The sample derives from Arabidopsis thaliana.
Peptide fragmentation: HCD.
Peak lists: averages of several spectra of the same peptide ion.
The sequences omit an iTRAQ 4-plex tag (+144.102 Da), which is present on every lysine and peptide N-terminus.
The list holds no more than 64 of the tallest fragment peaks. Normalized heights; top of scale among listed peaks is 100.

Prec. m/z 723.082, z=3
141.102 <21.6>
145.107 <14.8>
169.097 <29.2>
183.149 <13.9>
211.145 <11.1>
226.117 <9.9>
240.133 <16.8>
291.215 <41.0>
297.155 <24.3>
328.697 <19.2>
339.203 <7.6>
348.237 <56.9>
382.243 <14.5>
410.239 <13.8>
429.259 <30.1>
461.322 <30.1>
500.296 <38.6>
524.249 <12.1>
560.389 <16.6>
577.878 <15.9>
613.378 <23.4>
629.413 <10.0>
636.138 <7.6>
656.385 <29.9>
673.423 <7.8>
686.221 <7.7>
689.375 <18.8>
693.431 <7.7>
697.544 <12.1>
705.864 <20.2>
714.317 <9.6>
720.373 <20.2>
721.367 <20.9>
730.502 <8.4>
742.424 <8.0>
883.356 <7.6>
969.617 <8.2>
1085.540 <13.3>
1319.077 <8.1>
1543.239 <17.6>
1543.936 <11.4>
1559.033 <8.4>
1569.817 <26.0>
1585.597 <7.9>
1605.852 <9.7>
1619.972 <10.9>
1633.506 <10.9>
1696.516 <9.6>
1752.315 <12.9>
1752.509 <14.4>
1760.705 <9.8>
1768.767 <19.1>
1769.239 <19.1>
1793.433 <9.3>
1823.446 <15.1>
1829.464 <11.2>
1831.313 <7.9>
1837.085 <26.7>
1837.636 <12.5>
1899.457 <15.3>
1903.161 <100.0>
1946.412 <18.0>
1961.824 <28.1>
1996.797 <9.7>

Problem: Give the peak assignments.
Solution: y1 +K 291.215 | y2 +G 348.237 | y3 +L 461.322 | y4 +V 560.389 | y6 +GL 730.502 | y9 +PAA 969.617 | y12^2 +NDL 656.385 | b3 +VGQ 429.259 | b4 +A 500.296 | b5 +I 613.378 | b6 +E 742.424 | b9 +NND 1085.540 | int PAA 240.133 | int PAAG 297.155 | int PAAGL 410.239 | tag ion 145.107

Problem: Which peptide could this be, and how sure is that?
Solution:
* VGQAIENNDLPAAGLVLGK, almost certain

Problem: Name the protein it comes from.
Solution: Thylakoid lumenal 16.5 kDa protein, chloroplastic (At4g02530, O22773), residues 122 to 140.

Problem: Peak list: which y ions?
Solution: y1, y2, y3, y4, y6, y9 and y12.